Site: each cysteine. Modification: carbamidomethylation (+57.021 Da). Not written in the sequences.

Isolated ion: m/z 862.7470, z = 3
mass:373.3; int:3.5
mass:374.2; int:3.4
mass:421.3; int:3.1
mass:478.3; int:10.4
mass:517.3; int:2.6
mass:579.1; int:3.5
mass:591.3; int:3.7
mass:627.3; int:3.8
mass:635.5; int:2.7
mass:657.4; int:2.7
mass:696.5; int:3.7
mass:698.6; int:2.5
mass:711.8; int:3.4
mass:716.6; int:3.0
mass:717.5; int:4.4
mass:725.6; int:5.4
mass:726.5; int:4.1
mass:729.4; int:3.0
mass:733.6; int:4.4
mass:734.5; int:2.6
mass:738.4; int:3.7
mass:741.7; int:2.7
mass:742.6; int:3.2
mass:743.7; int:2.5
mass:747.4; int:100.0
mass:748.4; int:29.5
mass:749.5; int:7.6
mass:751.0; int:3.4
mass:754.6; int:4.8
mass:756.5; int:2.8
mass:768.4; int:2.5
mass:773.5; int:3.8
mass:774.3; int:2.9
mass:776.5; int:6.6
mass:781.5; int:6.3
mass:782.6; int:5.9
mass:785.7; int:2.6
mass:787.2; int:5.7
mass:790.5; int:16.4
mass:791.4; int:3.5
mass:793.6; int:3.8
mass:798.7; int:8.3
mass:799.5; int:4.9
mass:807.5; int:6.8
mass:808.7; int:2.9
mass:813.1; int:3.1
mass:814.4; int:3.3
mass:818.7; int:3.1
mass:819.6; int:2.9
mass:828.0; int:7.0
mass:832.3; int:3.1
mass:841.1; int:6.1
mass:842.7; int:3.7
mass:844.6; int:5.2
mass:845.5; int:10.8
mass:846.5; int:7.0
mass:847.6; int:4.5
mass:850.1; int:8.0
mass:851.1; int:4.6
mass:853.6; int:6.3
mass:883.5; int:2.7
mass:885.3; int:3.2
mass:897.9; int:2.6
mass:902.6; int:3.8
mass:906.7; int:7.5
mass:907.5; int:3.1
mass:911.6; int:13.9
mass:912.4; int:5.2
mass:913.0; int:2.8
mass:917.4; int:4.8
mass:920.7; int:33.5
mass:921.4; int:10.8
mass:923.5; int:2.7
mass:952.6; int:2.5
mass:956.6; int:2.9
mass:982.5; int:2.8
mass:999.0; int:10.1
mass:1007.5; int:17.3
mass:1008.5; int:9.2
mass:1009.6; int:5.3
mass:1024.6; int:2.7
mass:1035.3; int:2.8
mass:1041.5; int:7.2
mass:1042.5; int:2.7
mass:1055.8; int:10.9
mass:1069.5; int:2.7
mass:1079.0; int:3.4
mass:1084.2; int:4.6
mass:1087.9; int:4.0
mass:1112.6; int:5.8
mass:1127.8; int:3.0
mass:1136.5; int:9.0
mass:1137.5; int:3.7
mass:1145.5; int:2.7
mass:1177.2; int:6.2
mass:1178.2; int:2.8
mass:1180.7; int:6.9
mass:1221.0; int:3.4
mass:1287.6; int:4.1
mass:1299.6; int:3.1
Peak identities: y7 at 747.4; y9 +FI at 1007.5; y10 +E at 1136.5; y11 +Y at 1299.6; b7 at 883.5; b9 +SA at 1041.5; b11 +DM at 1287.6; b13(2+) +YE at 790.5; b15(2+) +FI at 920.7; b15-H2O(2+) at 911.6; y7 isotope at 748.4; y9 isotope at 1008.5; b9 isotope at 1042.5; y10 isotope at 1137.5
Possible sequences:
#1 LLHYIDQSADMYEFIPMDAVSK [firm]
Modifications: none
Precursor error: +0.4 ppm
Cleavages seen: 6 of 21
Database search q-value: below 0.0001
Protein: Uncharacterized protein (CGI_10007652, K1R638)
Precursor neutral mass: 2585.219 Da
Residues whose order the peaks leave open: L1-Q7, S8-A9, D10-M11, F14-I15, P16-K22

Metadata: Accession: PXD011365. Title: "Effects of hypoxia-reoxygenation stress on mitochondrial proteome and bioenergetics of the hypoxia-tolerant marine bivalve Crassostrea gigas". The sample was sourced from Magallana gigas. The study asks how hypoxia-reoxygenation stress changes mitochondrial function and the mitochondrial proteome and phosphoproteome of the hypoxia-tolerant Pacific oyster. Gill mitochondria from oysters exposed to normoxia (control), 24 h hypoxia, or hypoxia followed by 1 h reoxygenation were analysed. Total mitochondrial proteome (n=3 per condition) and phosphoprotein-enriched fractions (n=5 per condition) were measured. Recorded for this sample: material: gill mitochondria; extract: phosphoprotein-enriched mitochondrial proteins. Enzyme used for proteolysis: trypsin. MS2 resolution: low (0.5 m/z tolerance).